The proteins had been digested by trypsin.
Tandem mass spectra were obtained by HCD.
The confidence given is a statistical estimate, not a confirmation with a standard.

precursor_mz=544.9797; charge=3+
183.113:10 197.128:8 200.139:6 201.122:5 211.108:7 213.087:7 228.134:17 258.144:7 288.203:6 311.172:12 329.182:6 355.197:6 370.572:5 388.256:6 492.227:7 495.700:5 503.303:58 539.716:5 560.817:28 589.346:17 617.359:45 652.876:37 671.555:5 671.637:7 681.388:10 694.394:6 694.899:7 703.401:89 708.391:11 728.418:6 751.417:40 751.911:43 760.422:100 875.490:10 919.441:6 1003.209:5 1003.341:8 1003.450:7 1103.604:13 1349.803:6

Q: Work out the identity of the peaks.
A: 288.203 y2 | 589.346 y5 | 503.303 y8++ | 560.817 y9++ | 617.359 y10++ | 652.876 y11++ | 703.401 y12++ | 760.422 y13++ | 228.134 b2 | 329.182 b3 | 728.418 y6-NH3 | 875.490 y7-NH3 | 1103.604 y9-NH3 | 694.394 y12-H2O++ | 751.417 y13-H2O++ | 751.911 y13-NH3++ | 211.108 b2-NH3 | 311.172 b3-H2O | 200.139 a2 | 694.899 y12-H2O++ 13C

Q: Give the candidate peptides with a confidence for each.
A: INTAIDLFRPFGIR
How sure: 0.99

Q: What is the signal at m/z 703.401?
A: The annotation at m/z 703.401 is y12++, which stands for the last 12 residues (TAIDLFRPFGIR), charge 2+.

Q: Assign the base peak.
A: The signal at m/z 760.422 is annotated y13++: the last 13 residues (NTAIDLFRPFGIR), charge 2+.